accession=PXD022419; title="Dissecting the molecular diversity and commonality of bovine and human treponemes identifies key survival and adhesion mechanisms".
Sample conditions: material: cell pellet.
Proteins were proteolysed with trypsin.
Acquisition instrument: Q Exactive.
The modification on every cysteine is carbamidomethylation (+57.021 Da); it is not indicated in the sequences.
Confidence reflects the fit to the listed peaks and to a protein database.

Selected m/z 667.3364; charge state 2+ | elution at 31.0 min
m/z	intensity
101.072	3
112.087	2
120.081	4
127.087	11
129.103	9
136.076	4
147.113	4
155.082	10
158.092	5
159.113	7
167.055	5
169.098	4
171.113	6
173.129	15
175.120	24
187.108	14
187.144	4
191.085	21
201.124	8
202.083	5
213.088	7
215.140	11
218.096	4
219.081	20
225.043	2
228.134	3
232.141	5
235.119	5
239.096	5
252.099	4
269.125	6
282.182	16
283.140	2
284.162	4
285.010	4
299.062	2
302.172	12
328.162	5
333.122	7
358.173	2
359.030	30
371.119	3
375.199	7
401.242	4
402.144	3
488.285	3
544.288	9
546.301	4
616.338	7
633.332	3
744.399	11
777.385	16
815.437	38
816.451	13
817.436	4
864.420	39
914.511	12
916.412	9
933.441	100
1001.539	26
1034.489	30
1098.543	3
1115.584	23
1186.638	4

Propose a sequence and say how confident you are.
M[+15.9949]ANSVAQQIAER, 90%

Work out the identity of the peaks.
Q immonium = 101.072; R-NH3 immonium = 112.087; b2-CH4SO = 155.082; y1-NH3 = 158.092; y1 = 175.120; a2 = 191.085; b2 = 219.081; b3-CH4SO = 269.125; internal AQQ = 328.162; b3 = 333.122; y3-NH3 = 358.173; y3 = 375.199; b4-H2O = 402.144; y4 = 488.285; y5 = 616.338; y6 = 744.399; y7 = 815.437; y8 = 914.511; y9 = 1001.539; y10-NH3 = 1098.543; y10 = 1115.584

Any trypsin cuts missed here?
No.